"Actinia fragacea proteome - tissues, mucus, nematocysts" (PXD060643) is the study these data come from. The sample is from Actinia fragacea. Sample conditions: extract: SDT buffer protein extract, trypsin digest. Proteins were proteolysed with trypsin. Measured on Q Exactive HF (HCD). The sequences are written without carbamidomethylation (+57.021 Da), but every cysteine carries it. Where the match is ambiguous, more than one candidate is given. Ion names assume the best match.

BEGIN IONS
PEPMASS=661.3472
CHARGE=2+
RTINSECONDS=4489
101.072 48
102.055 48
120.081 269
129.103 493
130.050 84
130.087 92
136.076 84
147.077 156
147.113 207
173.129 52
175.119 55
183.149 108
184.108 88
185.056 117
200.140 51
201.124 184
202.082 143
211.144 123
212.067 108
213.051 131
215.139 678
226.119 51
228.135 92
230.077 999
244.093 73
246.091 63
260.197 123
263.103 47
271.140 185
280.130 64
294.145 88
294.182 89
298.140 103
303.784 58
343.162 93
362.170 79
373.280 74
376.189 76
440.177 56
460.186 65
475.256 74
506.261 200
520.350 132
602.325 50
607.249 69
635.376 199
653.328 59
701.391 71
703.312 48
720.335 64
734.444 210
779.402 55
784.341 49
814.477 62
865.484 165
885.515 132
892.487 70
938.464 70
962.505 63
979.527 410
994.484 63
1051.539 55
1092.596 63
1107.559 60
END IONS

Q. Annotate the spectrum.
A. y1 at 147.113, y2 at 260.197, y3 at 373.280, y4 at 520.350, y5 at 635.376, y6 at 734.444, y7 at 865.484, y8 at 979.527, b2 at 230.077, b3 at 343.162, y1-H2O at 129.103, y1-NH3 at 130.087, y8-NH3 at 962.505, b2-H2O at 212.067, b2-NH3 at 213.051, b4-NH3 at 440.177, a2 at 202.082, int(NI-CO) at 200.140, int(NI) at 228.135, int(NM) at 246.091, int(DF) at 263.103, int(VDF) at 362.170, int(DFL) at 376.189, int(NMVD) at 460.186, int(VDFL) at 475.256, imm(F) at 120.081

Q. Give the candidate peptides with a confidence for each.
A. DNINMVDFLIK (99%)

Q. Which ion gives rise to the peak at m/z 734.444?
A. m/z 734.444 = y6; the last 6 residues (VDFLIK), charge 1+.